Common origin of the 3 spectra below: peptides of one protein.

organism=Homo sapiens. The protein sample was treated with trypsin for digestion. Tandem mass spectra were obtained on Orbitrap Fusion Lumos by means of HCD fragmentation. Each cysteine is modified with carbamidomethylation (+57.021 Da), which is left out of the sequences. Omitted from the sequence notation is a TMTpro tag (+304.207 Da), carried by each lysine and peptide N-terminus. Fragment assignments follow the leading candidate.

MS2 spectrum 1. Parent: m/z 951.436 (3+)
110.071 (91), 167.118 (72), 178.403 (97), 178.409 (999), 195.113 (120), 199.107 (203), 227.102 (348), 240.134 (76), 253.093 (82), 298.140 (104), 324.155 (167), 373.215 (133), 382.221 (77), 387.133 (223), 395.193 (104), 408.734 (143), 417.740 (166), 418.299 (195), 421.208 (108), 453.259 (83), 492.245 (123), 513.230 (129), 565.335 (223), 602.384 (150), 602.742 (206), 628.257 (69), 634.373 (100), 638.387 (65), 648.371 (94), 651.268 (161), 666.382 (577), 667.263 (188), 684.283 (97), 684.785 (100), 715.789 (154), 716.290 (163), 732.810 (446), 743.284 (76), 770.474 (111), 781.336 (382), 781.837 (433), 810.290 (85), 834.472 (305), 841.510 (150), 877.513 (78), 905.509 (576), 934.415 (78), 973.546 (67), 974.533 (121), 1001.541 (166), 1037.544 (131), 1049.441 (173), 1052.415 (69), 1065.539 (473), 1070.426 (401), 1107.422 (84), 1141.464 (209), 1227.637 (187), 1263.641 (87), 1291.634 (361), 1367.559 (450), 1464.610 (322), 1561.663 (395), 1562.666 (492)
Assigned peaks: {"immonium H": 110.071, "internal PP-CO": 167.118, "internal PP": 195.113, "internal TP": 199.107, "internal PE": 227.102, "internal PAA": 240.134, "internal DH": 253.093, "internal PEA": 298.140, "internal PEP": 324.155, "internal CPE": 387.133, "internal PPEA": 395.193, "b1": 418.299, "internal PEPP": 421.208, "internal PPPEA": 492.245, "y4": 513.230, "b2": 565.335, "b3-CH4SO": 602.384, "y5": 628.257, "a3": 638.387, "b3-H2O": 648.371, "b3": 666.382, "y12++": 684.283, "y12++ isotope": 684.785, "y13++": 732.810, "y6": 743.284, "b5-CH4SO": 770.474, "y14++": 781.336, "y14++ isotope": 781.837, "b5": 834.472, "b6-CH4SO": 841.510, "a6": 877.513, "b6": 905.509, "b7-CH4SO": 1001.541, "a7": 1037.544, "y9-H2O": 1052.415, "b7": 1065.539, "y9": 1070.426, "y10": 1141.464, "b9-CH4SO": 1227.637, "a9": 1263.641, "b9": 1291.634, "y12": 1367.559, "y13": 1464.610, "y14": 1561.663, "y14 isotope": 1562.666}
Proposed sequence: LM(ox)TPAACPEPPPEAPTEDDHDEL (confidence 0.99)

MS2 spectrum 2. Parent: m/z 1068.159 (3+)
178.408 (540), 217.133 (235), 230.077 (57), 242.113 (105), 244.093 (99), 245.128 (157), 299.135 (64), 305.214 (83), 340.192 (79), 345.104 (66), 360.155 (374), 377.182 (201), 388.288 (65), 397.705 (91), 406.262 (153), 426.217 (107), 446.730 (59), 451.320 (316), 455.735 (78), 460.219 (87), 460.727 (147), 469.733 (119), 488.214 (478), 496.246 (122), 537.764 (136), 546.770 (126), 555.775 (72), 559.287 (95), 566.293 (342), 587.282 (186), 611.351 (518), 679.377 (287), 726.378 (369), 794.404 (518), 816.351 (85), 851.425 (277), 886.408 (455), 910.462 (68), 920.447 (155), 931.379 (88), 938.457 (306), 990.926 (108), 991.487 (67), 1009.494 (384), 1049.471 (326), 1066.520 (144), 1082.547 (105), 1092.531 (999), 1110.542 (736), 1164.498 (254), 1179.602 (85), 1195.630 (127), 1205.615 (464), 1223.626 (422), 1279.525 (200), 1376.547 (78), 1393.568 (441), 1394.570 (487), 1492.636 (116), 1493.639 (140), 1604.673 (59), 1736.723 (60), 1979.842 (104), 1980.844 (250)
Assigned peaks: {"internal PF-CO": 217.133, "internal ND": 230.077, "internal DQ": 244.093, "internal PF": 245.128, "whole tag": 305.214, "internal NDD": 345.104, "internal PFD": 360.155, "b1": 406.262, "y1": 451.320, "internal PFDQ": 488.214, "b2": 566.293, "internal PFDQV": 587.282, "y2": 611.351, "b3": 679.377, "y3": 726.378, "b4": 794.404, "b5": 851.425, "y4": 886.408, "a6": 910.462, "b6-H2O": 920.447, "b6": 938.457, "b7-H2O": 991.487, "b7": 1009.494, "y5": 1049.471, "a8": 1082.547, "b8-H2O": 1092.531, "b8": 1110.542, "y6": 1164.498, "a9": 1195.630, "b9-H2O": 1205.615, "b9": 1223.626, "y7": 1279.525, "y8-NH3": 1376.547, "y8": 1393.568, "y8 isotope": 1394.570, "y9": 1492.636, "y9 isotope": 1493.639, "y13": 1979.842}
Proposed sequence: TCLDGSATIPFDQVNDDYCDCK (confidence 0.99)

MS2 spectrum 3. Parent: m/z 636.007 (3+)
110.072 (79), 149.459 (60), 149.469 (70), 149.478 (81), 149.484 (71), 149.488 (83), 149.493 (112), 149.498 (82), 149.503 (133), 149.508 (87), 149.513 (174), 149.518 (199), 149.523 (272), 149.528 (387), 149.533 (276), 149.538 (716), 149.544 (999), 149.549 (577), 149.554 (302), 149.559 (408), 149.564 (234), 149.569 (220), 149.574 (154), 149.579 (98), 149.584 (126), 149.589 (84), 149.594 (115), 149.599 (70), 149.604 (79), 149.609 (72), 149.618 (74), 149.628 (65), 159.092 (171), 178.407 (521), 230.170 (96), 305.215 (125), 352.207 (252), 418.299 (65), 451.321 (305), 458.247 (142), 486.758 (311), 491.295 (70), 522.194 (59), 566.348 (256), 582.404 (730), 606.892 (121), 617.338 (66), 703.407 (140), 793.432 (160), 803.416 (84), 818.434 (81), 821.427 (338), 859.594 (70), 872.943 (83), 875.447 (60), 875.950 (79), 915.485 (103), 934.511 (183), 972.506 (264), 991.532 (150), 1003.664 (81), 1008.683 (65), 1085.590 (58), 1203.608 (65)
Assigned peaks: {"immonium H": 110.072, "immonium W": 159.092, "whole tag": 305.215, "y3++": 352.207, "y1": 451.321, "y5++": 458.247, "y6++": 486.758, "b1": 491.295, "y2": 566.348, "b3-H2O": 617.338, "y3": 703.407, "a4": 793.432, "b4-H2O": 803.416, "y4": 818.434, "b4": 821.427, "y5": 915.485, "b5": 934.511, "y6": 972.506, "b6": 991.532, "y7": 1085.590, "b8": 1203.608}
Proposed sequence: WGSWIGPDHDK (confidence 0.99)

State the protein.
Glucosidase 2 subunit beta (PRKCSH, P14314).

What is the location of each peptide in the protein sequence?
TCLDGSATIPFDQVNDDYCDCK (38-59), WGSWIGPDHDK (449-459), LMTPAACPEPPPEAPTEDDHDEL (506-528).

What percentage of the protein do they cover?
The protein has 528 residues and they cover 56 of them (11%).